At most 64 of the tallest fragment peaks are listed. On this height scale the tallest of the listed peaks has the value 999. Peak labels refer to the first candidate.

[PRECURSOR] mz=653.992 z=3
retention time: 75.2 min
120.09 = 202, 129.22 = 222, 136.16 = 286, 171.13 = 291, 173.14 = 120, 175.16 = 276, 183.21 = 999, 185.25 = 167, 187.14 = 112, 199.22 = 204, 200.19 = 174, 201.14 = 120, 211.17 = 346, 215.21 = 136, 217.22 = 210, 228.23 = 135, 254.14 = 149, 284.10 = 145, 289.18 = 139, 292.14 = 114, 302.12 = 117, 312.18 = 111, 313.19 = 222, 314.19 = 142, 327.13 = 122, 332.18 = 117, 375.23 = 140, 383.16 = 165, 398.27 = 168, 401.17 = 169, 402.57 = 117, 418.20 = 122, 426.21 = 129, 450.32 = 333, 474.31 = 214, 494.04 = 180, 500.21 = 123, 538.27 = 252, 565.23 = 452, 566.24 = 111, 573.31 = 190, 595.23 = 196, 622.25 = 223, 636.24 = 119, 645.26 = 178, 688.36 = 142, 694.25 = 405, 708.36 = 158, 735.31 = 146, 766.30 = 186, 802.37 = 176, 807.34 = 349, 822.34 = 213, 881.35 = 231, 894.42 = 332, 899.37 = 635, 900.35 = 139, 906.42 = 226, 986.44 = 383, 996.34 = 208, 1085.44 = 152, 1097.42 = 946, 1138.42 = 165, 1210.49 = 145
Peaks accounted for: 120.09: imm F, 136.16: imm Y, 175.16: y_1+, 289.18: y_2+, 292.14: b_2+, 401.17: y_3-NH3+, 418.20: y_3+, 565.23: y_4+, 566.24: y_4+ isotope, 622.25: b_5+, 694.25: y_5+, 735.31: b_6+, 807.34: y_6+, 822.34: b_7+, 894.42: y_7+, 1138.42: y_9+
Peptide: KYMAQISPFSLEFENR, confident
Chemical formula: C89H134N22O26S
Bonds covered: 11 of 15
Measured neutral mass: 1958.954 Da

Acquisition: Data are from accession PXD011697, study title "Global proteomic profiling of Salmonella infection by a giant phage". Material from Salmonella phage SPN3US was analysed. The sample: material: cells; medium: M9CA medium with glucose. Digestion: trypsin. What were the spectra measured on? Orbitrap Fusion Lumos. Low-resolution MS/MS; allow 0.5 m/z on fragment masses.